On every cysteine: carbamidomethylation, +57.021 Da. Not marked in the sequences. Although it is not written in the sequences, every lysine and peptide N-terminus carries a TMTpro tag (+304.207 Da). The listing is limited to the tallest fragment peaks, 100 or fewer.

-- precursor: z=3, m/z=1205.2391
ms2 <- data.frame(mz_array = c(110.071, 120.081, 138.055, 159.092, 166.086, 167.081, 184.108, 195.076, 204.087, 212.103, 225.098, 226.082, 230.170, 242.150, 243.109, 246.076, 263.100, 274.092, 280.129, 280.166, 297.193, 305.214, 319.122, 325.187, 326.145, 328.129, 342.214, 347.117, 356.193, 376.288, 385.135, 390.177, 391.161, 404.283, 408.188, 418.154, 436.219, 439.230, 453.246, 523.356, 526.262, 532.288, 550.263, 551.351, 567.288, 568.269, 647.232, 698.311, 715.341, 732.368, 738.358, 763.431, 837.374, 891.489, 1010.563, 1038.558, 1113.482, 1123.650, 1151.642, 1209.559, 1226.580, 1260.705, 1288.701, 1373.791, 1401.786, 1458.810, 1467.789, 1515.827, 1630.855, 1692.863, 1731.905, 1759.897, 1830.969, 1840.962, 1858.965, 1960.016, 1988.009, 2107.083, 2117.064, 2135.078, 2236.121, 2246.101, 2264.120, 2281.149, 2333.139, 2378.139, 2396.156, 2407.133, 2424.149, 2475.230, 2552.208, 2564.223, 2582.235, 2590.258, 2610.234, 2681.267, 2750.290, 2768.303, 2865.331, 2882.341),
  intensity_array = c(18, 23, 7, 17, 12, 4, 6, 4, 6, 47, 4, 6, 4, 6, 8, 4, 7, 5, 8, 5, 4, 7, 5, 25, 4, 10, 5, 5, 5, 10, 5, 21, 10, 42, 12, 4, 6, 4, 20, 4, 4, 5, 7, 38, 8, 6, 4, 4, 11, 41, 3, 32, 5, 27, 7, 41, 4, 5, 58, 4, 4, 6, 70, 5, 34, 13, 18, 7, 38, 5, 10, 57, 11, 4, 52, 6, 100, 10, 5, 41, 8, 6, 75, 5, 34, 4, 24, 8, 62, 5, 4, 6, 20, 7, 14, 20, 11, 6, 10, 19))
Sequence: VFPDQFIHLGGDEVEFECWASNPNIQNF
ID confidence: very high
Lower-ranked matches: none
Modifications: only the fixed ones
Molecular formula: C159[13C]7H234N38[15N]2O49S
Bond coverage: 24 of 27
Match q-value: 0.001
From protein: Beta-hexosaminidase subunit beta (Hexb, Q6AXR4)
Organism: Rattus norvegicus
Precursor neutral mass: 3612.695 Da
Interpreted peaks: b15 at 1988.009, b17 at 2264.120, b8 at 1288.701, b18 at 2424.149, b7 at 1151.642, b13 at 1759.897, b14 at 1858.965, internal-NP at 212.103, b1 at 404.283, b6 at 1038.558, b16 at 2135.078, y6 at 732.368, b12 at 1630.855, b2 at 551.351, b9 at 1401.786, b4 at 763.431, b5 at 891.489, internal-PNI at 325.187, a18 at 2396.156, immonium F at 120.081, y3-H2O at 390.177, a19 at 2582.235, internal-PNIQ at 453.246, b20 at 2681.267, b22 at 2882.341, immonium H at 110.071, immonium W at 159.092, b19 at 2610.234, b10 at 1458.810, y1 at 166.086, y3 at 408.188, b21-H2O at 2750.290, a14 at 1830.969, y6-NH3 at 715.341, a1 at 376.288, a16 at 2107.083, a13 at 1731.905, b22-NH3 at 2865.331, y3-NH3 at 391.161, b18-NH3 at 2407.133, y2 at 280.129, internal-PNIQN at 567.288, a17 at 2236.121, internal-QN at 243.109, b11 at 1515.827, y2-NH3 at 263.100, a6 at 1010.563, intact tag at 305.214, b21 at 2768.303, b17-H2O at 2246.101, a15 at 1960.016, internal-IQ at 242.150, internal-NP-CO at 184.108, a8 at 1260.705, internal-CW-CO at 319.122, a9 at 1373.791, internal-NIQ at 356.193, internal-CW at 347.117, b16-H2O at 2117.064, a7 at 1123.650, internal-NPN at 326.145, b14-H2O at 1840.962, internal-NPNI at 439.230, internal-CWA at 418.154, a2 at 523.356, internal-PDQFIH at 738.358

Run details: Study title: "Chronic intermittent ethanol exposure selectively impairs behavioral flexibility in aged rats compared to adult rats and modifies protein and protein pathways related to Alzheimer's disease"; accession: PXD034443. Taxon: Rattus norvegicus. Sample conditions: material: hippocampus; time: aged (70 weeks old at start); tmt mix: ethanol gavage and water gavage rats; fraction: 23. Digested with trypsin. Acquisition instrument: Q Exactive HF.